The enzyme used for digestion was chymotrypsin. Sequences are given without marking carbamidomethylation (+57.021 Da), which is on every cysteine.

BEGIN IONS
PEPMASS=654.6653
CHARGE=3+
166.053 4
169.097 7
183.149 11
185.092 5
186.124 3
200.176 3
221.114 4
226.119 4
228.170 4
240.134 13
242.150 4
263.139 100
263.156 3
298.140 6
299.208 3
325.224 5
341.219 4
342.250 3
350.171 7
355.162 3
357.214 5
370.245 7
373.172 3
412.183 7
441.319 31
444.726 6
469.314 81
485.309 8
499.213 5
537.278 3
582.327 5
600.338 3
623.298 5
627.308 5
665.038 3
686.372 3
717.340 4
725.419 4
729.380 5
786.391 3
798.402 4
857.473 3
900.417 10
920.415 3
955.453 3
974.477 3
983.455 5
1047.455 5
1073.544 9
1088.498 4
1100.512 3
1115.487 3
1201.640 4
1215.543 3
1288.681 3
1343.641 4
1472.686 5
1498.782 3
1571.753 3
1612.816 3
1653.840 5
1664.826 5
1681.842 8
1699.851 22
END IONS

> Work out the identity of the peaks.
[(263.139, "y2"), (350.171, "y3"), (228.170, "b2"), (357.214, "b3"), (485.309, "b4"), (600.338, "b5"), (729.380, "b6"), (857.473, "b7"), (1073.544, "b9"), (537.278, "b9++"), (1201.640, "b10"), (1498.782, "b13"), (1612.816, "b14"), (1699.851, "b15"), (1088.498, "y10-NH3"), (582.327, "b5-H2O"), (798.402, "b14-NH3++"), (1681.842, "b15-H2O"), (200.176, "a2"), (298.140, "int(PAE)"), (355.162, "int(EKD-H2O)"), (373.172, "int(EKD)"), (412.183, "int(PAEN)"), (499.213, "int(PAENS)")]

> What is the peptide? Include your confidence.
KVEKDEKSEKPAENSPF
Conf.: confident
Competing matches: n/a

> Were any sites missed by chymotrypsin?
None were missed.